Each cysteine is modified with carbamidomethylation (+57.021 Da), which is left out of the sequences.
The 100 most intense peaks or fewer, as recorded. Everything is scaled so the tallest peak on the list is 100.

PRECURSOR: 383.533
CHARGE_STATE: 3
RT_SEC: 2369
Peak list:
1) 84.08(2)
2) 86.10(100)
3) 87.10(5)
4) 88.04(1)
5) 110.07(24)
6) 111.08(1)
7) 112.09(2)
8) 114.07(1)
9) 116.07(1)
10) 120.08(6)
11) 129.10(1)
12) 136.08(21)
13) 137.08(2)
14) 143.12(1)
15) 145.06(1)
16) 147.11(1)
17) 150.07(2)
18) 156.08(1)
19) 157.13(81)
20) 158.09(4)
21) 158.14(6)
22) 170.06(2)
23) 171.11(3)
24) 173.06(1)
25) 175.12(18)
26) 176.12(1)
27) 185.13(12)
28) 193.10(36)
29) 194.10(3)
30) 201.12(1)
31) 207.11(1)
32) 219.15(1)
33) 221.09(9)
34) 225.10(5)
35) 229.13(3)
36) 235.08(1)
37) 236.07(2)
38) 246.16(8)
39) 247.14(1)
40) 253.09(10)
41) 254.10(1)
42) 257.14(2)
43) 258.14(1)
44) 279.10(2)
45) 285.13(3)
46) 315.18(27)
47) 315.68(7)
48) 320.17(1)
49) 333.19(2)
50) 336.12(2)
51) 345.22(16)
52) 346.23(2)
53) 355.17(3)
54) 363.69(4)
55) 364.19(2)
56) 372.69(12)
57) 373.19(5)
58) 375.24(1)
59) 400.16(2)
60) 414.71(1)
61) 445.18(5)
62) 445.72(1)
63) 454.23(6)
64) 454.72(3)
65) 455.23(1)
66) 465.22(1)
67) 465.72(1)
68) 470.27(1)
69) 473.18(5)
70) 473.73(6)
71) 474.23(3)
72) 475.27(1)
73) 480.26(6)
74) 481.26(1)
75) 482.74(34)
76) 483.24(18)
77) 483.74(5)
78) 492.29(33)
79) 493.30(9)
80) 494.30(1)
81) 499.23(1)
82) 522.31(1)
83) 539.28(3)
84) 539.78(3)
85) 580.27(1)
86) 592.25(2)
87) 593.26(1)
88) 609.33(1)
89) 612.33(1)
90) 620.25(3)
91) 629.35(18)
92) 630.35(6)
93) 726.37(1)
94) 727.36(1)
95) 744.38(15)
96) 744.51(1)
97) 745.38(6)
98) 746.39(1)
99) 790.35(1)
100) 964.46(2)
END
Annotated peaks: 86.10 is imm. L/I, 157.13 is a2, 193.10 is int GY-28, 482.74 is y8(2+), 492.29 is y4, 315.18 is y5(2+), 110.07 is imm. H, 136.08 is imm. Y, 629.35 is y5, 483.24 is y8(2+) isotope, 175.12 is y1, 345.22 is y3, 744.38 is y6, 372.69 is y6(2+), 185.13 is b2, 253.09 is int DH, 493.30 is y4 isotope, 221.09 is int GY, 246.16 is y2, 315.68 is y5(2+) isotope, 454.23 is y7(2+), 745.38 is y6 isotope, 120.08 is imm. F, 630.35 is y5 isotope, 158.14 is a2 isotope, 473.73 is y8-18(2+), 373.19 is y6(2+) isotope, 87.10 is imm. L/I isotope, 483.74 is y8(2+) 2nd isotope, 473.18 is int GYDH, 225.10 is int DH-28, 363.69 is y6-18(2+), 158.09 is y1-17, 229.13 is y2-17, 539.28 is y9(2+), 285.13 is int HF, 171.11 is int LG, 194.10 is int GY-28 isotope, 474.23 is y8-18(2+) isotope, 539.78 is y9(2+) isotope, 400.16 is int DHF, 112.09 is imm. R-17, 279.10 is int YD, 257.14 is int HF-28, 364.19 is y6-18(2+) isotope, 336.12 is int GYD, 137.08 is imm. Y isotope, 346.23 is y3 isotope, 964.46 is y8, 499.23 is int DHFV, 726.37 is y6-18, 88.04 is imm. D, 143.12 is int LG-28, 475.27 is y4-17, 247.14 is int FV, 219.15 is int FV-28, 111.08 is imm. H isotope, 258.14 is int HF-28 isotope, 727.36 is y6-17, 746.39 is y6 2nd isotope, 254.10 is int DH isotope, 176.12 is y1 isotope, 612.33 is y5-17, 494.30 is y4 2nd isotope
Peptide call: ALGYDHFVAR
Chance of being right: 0.99
Formula: C53H77N15O14 | Calculated monoisotopic mass: 1147.5774 Da | Explained intensity: 93% | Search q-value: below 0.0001 | Order not shown by the fragments: none

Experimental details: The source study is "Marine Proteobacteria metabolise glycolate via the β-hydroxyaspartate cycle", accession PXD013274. The biological material was derived from Paracoccus denitrificans PD1222. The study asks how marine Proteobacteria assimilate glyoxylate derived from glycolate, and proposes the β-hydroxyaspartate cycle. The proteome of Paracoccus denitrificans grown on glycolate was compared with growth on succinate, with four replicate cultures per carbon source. Conditions of this sample: strain: PD1222; material: cells; time: mid-exponential phase; extract: SDS lysate, tryptic peptides (SP3). Digestion enzyme: trypsin. Analysis was carried out on Q Exactive.